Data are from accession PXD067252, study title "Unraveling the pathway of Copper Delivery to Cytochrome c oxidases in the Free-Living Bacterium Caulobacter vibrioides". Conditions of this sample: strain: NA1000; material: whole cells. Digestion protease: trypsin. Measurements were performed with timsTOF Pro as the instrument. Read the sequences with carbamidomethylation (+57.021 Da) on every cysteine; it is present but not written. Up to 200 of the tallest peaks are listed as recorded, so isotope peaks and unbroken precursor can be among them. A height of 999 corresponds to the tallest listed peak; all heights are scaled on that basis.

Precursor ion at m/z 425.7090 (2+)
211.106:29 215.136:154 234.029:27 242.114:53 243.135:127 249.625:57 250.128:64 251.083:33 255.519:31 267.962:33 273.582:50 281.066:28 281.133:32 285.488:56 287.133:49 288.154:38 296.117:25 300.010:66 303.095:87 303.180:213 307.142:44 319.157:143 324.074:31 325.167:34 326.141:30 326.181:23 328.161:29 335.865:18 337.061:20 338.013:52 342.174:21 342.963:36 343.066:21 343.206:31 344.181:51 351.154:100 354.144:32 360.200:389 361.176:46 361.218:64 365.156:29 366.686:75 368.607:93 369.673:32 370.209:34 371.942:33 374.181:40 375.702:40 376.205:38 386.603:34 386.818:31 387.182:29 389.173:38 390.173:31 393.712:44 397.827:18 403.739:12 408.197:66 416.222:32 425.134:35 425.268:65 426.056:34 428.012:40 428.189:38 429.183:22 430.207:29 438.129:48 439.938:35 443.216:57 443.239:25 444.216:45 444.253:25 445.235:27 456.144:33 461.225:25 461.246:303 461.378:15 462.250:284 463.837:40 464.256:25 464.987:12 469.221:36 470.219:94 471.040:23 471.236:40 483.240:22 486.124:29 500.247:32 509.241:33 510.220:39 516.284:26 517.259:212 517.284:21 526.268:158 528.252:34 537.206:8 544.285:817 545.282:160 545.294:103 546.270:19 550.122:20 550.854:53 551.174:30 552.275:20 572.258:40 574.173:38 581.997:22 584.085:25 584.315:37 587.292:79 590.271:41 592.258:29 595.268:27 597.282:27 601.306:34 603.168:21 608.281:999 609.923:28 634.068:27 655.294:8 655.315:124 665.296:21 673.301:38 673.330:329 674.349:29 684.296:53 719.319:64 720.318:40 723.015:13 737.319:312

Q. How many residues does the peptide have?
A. A total of 8 residues.

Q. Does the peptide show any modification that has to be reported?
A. Yes. Present: oxidation on M3.

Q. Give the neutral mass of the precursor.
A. The expression (m/z − 1.00728) × 2 evaluates to 849.403 Da.

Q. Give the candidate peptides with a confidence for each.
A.
- LEM(ox)TGGAR: 99%

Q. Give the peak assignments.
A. 215.136 a2; 243.135 b2; 287.133 int. TGGA; 303.180 y3; 360.200 y4; 393.712 precursor-CH4SO++; 443.239 y5-H2O; 461.246 y5; 544.285 y6-CH4SO; 590.271 y6-H2O; 608.281 y6; 673.330 y7-CH4SO; 719.319 y7-H2O; 720.318 y7-H2O M+1; 737.319 y7

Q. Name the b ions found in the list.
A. b2.

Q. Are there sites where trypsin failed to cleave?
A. None were missed.

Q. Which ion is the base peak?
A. m/z: 608.281 | Ion: y6 | Description: the last 6 residues (MTGGAR), charge 1+

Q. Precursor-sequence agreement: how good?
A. The calculated m/z comes out at 425.7080, for an error of +2.3 ppm.